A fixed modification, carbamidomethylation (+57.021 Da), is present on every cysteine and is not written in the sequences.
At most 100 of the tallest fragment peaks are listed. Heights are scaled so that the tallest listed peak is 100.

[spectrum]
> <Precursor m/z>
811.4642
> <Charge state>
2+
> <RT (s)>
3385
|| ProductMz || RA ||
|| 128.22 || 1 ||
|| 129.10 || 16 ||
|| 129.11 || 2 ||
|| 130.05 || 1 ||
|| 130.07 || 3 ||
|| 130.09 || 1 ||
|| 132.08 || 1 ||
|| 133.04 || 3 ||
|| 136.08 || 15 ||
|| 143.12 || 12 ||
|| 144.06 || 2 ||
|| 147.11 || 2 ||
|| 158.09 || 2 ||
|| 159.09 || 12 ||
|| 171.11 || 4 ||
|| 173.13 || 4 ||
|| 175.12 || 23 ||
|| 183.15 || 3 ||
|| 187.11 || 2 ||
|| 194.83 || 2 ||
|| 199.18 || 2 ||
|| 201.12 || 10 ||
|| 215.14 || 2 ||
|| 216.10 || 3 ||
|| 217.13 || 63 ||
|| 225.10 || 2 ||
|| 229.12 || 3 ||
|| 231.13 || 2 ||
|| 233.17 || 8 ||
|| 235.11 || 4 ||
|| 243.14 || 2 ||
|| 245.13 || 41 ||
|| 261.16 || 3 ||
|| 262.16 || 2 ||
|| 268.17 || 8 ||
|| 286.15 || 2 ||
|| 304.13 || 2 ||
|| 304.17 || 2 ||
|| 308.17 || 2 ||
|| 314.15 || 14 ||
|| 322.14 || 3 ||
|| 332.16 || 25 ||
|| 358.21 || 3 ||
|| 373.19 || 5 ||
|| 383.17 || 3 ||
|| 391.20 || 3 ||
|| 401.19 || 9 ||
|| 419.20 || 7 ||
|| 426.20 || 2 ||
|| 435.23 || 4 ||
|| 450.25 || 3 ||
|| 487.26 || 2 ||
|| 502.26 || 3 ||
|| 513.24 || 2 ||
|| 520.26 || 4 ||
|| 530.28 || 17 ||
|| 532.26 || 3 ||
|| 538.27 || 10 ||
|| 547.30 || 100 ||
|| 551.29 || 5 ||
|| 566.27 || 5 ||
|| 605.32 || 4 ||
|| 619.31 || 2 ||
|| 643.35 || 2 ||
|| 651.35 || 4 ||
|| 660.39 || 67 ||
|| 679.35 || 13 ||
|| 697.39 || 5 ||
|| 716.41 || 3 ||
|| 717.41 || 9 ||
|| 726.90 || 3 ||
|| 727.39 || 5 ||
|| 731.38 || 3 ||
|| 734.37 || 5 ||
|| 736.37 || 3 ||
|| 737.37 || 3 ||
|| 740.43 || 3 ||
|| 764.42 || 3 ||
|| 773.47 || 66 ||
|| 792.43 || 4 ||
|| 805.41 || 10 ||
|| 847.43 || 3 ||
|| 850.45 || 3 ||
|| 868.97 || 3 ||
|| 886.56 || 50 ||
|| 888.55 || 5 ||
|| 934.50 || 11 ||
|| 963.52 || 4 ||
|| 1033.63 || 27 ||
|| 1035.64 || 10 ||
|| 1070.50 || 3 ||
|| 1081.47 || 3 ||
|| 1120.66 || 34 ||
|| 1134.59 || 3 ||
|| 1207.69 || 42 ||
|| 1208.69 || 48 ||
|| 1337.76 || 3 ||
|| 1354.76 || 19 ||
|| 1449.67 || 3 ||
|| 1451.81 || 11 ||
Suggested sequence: GLPFSSFLILPFQR
Reliability: 99%
Molecular formula: C80H120N18O18 | Matched intensity: 74% | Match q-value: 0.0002 | Protein: Ephexin-1 (NGEF, Q8N5V2) | Residues the ladder does not order: G1-L2, F12-Q13
Peak identities: 143.12 a2; 158.09 y1-NH3; 171.11 b2; 175.12 y1; 217.13 PF-CO internal; 233.17 FL-CO internal; 235.11 FS internal; 245.13 PF internal; 261.16 FL internal; 268.17 b3; 286.15 y2-NH3; 304.13 FSS-H2O internal; 314.15 PFS-H2O internal; 322.14 FSS internal; 332.16 PFS internal; 358.21 LPF internal; 373.19 PFQ internal; 419.20 PFSS internal; 435.23 SSFL internal; 450.25 y3; 502.26 b5; 530.28 y4-NH3; 547.30 y4; 566.27 PFSSF internal; 660.39 y5; 679.35 PFSSFL internal; 717.41 y12-H2O++; 736.37 b7; 773.47 y6; 886.56 y7; 1033.63 y8; 1120.66 y9; 1207.69 y10; 1208.69 y10 isotope; 1354.76 y11; 1451.81 y12

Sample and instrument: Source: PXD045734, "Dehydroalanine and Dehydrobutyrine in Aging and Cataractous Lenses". The specimen is from Homo sapiens. Lens regions homogenized and split into water-soluble, urea-soluble and urea-insoluble fractions; reduced, alkylated, trypsin-digested, STAGE-tip cleaned; nanoLC C18 90-min gradient, Q Exactive Plus, data-dependent HCD MS/MS. Sample details: material: lens fiber cells; extract: urea-insoluble fraction. Digested with trypsin. The peptide ions were fragmented by HCD.